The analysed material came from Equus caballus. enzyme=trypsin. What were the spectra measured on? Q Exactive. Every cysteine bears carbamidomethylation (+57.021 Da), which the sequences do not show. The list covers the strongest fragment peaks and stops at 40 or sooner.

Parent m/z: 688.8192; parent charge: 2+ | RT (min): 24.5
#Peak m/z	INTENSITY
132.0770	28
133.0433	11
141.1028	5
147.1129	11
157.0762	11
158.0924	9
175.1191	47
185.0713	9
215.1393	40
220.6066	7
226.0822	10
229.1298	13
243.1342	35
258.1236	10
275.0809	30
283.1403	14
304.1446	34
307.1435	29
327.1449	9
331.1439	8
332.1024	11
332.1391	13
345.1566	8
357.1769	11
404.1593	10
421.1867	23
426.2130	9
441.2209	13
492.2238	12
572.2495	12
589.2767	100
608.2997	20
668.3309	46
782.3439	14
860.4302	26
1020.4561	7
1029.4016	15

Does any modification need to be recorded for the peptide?
Nope.

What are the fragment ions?
y(1) 147.1129, y(2) 307.1435, y(3) 421.1867, y(4) 492.2238, y(5) 589.2767, y(8) 860.4302, y(9) 1020.4561, b(2) 243.1342, b(3) 357.1769, y(3)-17 404.1593, y(5)-17 572.2495, a(2) 215.1393, internal NC 275.0809, internal PAN 283.1403, internal CGL 331.1439, internal NCG 332.1024, immonium C(cam) 133.0433

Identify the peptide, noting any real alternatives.
  LENCGLTPANCK, 99%

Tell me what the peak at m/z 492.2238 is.
The ion y(4) gives the peak at m/z 492.2238; it corresponds to the last 4 residues (ANCK), charge 1+.

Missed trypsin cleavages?
No missed cleavages.

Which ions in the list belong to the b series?
b2 and b3.